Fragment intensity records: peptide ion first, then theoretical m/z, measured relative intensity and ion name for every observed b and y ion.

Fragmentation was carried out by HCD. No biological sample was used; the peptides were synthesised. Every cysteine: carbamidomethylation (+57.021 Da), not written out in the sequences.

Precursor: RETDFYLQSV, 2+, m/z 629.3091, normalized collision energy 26
mass_to_charge = 118.086, height = 9, label = y1
mass_to_charge = 205.118, height = 48, label = y2
mass_to_charge = 286.151, height = 1, label = b2
mass_to_charge = 325.151, height = 1, label = b5++
mass_to_charge = 333.177, height = 12, label = y3
mass_to_charge = 387.199, height = 1, label = b3
mass_to_charge = 406.682, height = 9, label = b6++
mass_to_charge = 446.261, height = 3, label = y4
mass_to_charge = 463.224, height = 15, label = b7++
mass_to_charge = 502.226, height = 9, label = b4
mass_to_charge = 527.254, height = 2, label = b8++
mass_to_charge = 570.770, height = 14, label = b9++
mass_to_charge = 609.324, height = 1, label = y5
mass_to_charge = 649.294, height = 30, label = b5
mass_to_charge = 812.357, height = 100, label = b6
mass_to_charge = 925.441, height = 79, label = b7
mass_to_charge = 1053.500, height = 66, label = b8
mass_to_charge = 1140.532, height = 4, label = b9

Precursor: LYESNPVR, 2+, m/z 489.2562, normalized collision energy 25
mass_to_charge = 175.119, height = 3, label = y1
mass_to_charge = 274.187, height = 1, label = y2
mass_to_charge = 277.155, height = 30, label = b2
mass_to_charge = 351.182, height = 1, label = y6++
mass_to_charge = 371.240, height = 12, label = y3
mass_to_charge = 406.197, height = 5, label = b3
mass_to_charge = 432.714, height = 7, label = y7++
mass_to_charge = 485.283, height = 6, label = y4
mass_to_charge = 493.229, height = 1, label = b4
mass_to_charge = 572.315, height = 32, label = y5
mass_to_charge = 607.272, height = 1, label = b5
mass_to_charge = 701.358, height = 100, label = y6
mass_to_charge = 704.325, height = 1, label = b6
mass_to_charge = 803.393, height = 1, label = b7
mass_to_charge = 864.421, height = 26, label = y7

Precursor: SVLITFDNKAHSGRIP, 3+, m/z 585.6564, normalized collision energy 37
mass_to_charge = 116.071, height = 14, label = y1
mass_to_charge = 187.108, height = 100, label = b2
mass_to_charge = 229.155, height = 4, label = y2
mass_to_charge = 300.192, height = 48, label = b3
mass_to_charge = 333.688, height = 6, label = y6++
mass_to_charge = 433.254, height = 11, label = y8++
mass_to_charge = 442.277, height = 19, label = y4
mass_to_charge = 490.275, height = 26, label = y9++
mass_to_charge = 529.309, height = 51, label = y5
mass_to_charge = 547.789, height = 24, label = y10++
mass_to_charge = 621.323, height = 34, label = y11++
mass_to_charge = 657.346, height = 7, label = b12++
mass_to_charge = 666.368, height = 78, label = y6
mass_to_charge = 671.847, height = 89, label = y12++
mass_to_charge = 728.389, height = 31, label = y13++
mass_to_charge = 737.405, height = 85, label = y7
mass_to_charge = 784.931, height = 16, label = y14++
mass_to_charge = 865.500, height = 16, label = y8
mass_to_charge = 979.543, height = 14, label = y9
mass_to_charge = 1094.570, height = 17, label = y10
mass_to_charge = 1241.639, height = 9, label = y11
mass_to_charge = 1342.686, height = 7, label = y12

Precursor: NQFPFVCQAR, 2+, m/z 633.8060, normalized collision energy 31
mass_to_charge = 175.119, height = 3, label = y1
mass_to_charge = 243.109, height = 43, label = b2
mass_to_charge = 374.215, height = 2, label = y3
mass_to_charge = 390.177, height = 17, label = b3
mass_to_charge = 439.221, height = 11, label = y7++
mass_to_charge = 512.755, height = 5, label = y8++
mass_to_charge = 534.245, height = 9, label = y4
mass_to_charge = 633.314, height = 12, label = y5
mass_to_charge = 780.382, height = 7, label = y6
mass_to_charge = 877.435, height = 100, label = y7
mass_to_charge = 1024.503, height = 27, label = y8

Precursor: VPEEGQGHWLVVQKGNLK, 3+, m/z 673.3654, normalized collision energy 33
mass_to_charge = 147.113, height = 79, label = y1
mass_to_charge = 197.128, height = 35, label = b2
mass_to_charge = 216.134, height = 10, label = y4++
mass_to_charge = 260.197, height = 16, label = y2
mass_to_charge = 393.745, height = 12, label = y7++
mass_to_charge = 417.691, height = 19, label = b8++
mass_to_charge = 431.261, height = 55, label = y4
mass_to_charge = 510.730, height = 15, label = b9++
mass_to_charge = 559.356, height = 38, label = y5
mass_to_charge = 567.272, height = 37, label = b10++
mass_to_charge = 592.861, height = 12, label = y10++
mass_to_charge = 687.415, height = 37, label = y6
mass_to_charge = 689.901, height = 13, label = y12++
mass_to_charge = 730.370, height = 11, label = b13++
mass_to_charge = 782.441, height = 43, label = y14++
mass_to_charge = 786.483, height = 91, label = y7
mass_to_charge = 834.374, height = 26, label = b8
mass_to_charge = 846.963, height = 69, label = y15++
mass_to_charge = 885.552, height = 100, label = y8
mass_to_charge = 911.484, height = 84, label = y16++
mass_to_charge = 960.010, height = 49, label = y17++
mass_to_charge = 998.636, height = 65, label = y9
mass_to_charge = 1133.537, height = 25, label = b10
mass_to_charge = 1184.715, height = 42, label = y10
mass_to_charge = 1232.606, height = 15, label = b11

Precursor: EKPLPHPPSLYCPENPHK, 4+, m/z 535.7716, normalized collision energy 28
mass_to_charge = 147.113, height = 6, label = y1
mass_to_charge = 248.137, height = 1, label = y4++
mass_to_charge = 258.145, height = 3, label = b2
mass_to_charge = 284.172, height = 7, label = y2
mass_to_charge = 351.700, height = 1, label = b6++
mass_to_charge = 361.185, height = 30, label = y6++
mass_to_charge = 381.224, height = 15, label = y3
mass_to_charge = 441.200, height = 12, label = y7++
mass_to_charge = 447.880, height = 1, label = y11+++
mass_to_charge = 468.282, height = 2, label = b4
mass_to_charge = 480.231, height = 26, label = y12+++
mass_to_charge = 492.269, height = 4, label = b9++
mass_to_charge = 495.267, height = 11, label = y4
mass_to_charge = 522.732, height = 4, label = y8++
mass_to_charge = 525.917, height = 1, label = y13+++
mass_to_charge = 548.811, height = 17, label = b10++
mass_to_charge = 558.268, height = 12, label = y14+++
mass_to_charge = 595.963, height = 2, label = y15+++
mass_to_charge = 624.310, height = 7, label = y5
mass_to_charge = 628.314, height = 37, label = y16+++
mass_to_charge = 630.343, height = 21, label = b11++
mass_to_charge = 671.316, height = 9, label = y11++
mass_to_charge = 702.393, height = 7, label = b6
mass_to_charge = 710.358, height = 6, label = b12++
mass_to_charge = 719.843, height = 42, label = y12++
mass_to_charge = 721.363, height = 100, label = y6
mass_to_charge = 788.372, height = 2, label = y13++
mass_to_charge = 836.899, height = 17, label = y14++
mass_to_charge = 881.393, height = 13, label = y7
mass_to_charge = 893.441, height = 1, label = y15++
mass_to_charge = 1044.457, height = 3, label = y8
mass_to_charge = 1096.615, height = 1, label = b10
mass_to_charge = 1438.678, height = 1, label = y12

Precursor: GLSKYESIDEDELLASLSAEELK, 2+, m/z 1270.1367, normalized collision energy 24
mass_to_charge = 549.303, height = 42, label = b5
mass_to_charge = 676.351, height = 64, label = y6
mass_to_charge = 678.346, height = 35, label = b6
mass_to_charge = 765.378, height = 28, label = b7
mass_to_charge = 876.467, height = 100, label = y8
mass_to_charge = 878.462, height = 66, label = b8
mass_to_charge = 947.504, height = 59, label = y9
mass_to_charge = 993.489, height = 53, label = b9
mass_to_charge = 1060.589, height = 71, label = y10
mass_to_charge = 1237.558, height = 28, label = b11
mass_to_charge = 1302.715, height = 43, label = y12
mass_to_charge = 1366.601, height = 33, label = b12
mass_to_charge = 1479.685, height = 47, label = b13
mass_to_charge = 1546.785, height = 33, label = y14
mass_to_charge = 1661.812, height = 67, label = y15
mass_to_charge = 1663.806, height = 60, label = b15
mass_to_charge = 1861.928, height = 32, label = y17
mass_to_charge = 1990.970, height = 30, label = y18

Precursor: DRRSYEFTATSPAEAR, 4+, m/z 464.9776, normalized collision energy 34
mass_to_charge = 175.119, height = 34, label = y1
mass_to_charge = 214.622, height = 1, label = b3++
mass_to_charge = 246.156, height = 40, label = y2
mass_to_charge = 258.138, height = 1, label = b4++
mass_to_charge = 272.148, height = 100, label = y5++
mass_to_charge = 315.664, height = 9, label = y6++
mass_to_charge = 339.670, height = 2, label = b5++
mass_to_charge = 352.502, height = 2, label = b8+++
mass_to_charge = 375.199, height = 39, label = y3
mass_to_charge = 404.191, height = 29, label = b6++
mass_to_charge = 409.863, height = 1, label = b10+++
mass_to_charge = 428.236, height = 3, label = b3
mass_to_charge = 446.236, height = 76, label = y4
mass_to_charge = 477.725, height = 21, label = b7++
mass_to_charge = 528.249, height = 52, label = b8++
mass_to_charge = 529.258, height = 22, label = y14+++
mass_to_charge = 543.289, height = 96, label = y5
mass_to_charge = 563.767, height = 57, label = b9++
mass_to_charge = 614.291, height = 25, label = b10++
mass_to_charge = 630.321, height = 15, label = y6
mass_to_charge = 657.807, height = 19, label = b11++
mass_to_charge = 731.368, height = 3, label = y7

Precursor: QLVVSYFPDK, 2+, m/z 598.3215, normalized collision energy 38
mass_to_charge = 147.113, height = 15, label = y1
mass_to_charge = 242.150, height = 13, label = b2
mass_to_charge = 262.140, height = 19, label = y2
mass_to_charge = 341.218, height = 7, label = b3
mass_to_charge = 359.193, height = 100, label = y3
mass_to_charge = 506.261, height = 22, label = y4
mass_to_charge = 669.324, height = 5, label = y5
mass_to_charge = 756.356, height = 19, label = y6
mass_to_charge = 855.425, height = 11, label = y7
mass_to_charge = 954.493, height = 7, label = y8
mass_to_charge = 1067.577, height = 1, label = y9

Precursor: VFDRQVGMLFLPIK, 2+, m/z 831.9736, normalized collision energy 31
mass_to_charge = 147.113, height = 30, label = y1
mass_to_charge = 247.144, height = 4, label = b2
mass_to_charge = 260.197, height = 11, label = y2
mass_to_charge = 357.250, height = 100, label = y3
mass_to_charge = 467.234, height = 11, label = b8++
mass_to_charge = 470.334, height = 13, label = y4
mass_to_charge = 523.776, height = 12, label = b9++
mass_to_charge = 933.461, height = 15, label = b8
mass_to_charge = 1046.545, height = 30, label = b9
mass_to_charge = 1193.614, height = 43, label = b10
mass_to_charge = 1306.698, height = 70, label = b11

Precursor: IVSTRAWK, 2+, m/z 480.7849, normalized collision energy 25
mass_to_charge = 147.113, height = 9, label = y1
mass_to_charge = 213.160, height = 27, label = b2
mass_to_charge = 300.192, height = 1, label = b3
mass_to_charge = 333.192, height = 1, label = y2
mass_to_charge = 374.709, height = 9, label = y6++
mass_to_charge = 424.243, height = 14, label = y7++
mass_to_charge = 628.378, height = 3, label = b6
mass_to_charge = 661.378, height = 5, label = y5
mass_to_charge = 748.410, height = 100, label = y6
mass_to_charge = 814.457, height = 11, label = b7
mass_to_charge = 847.478, height = 16, label = y7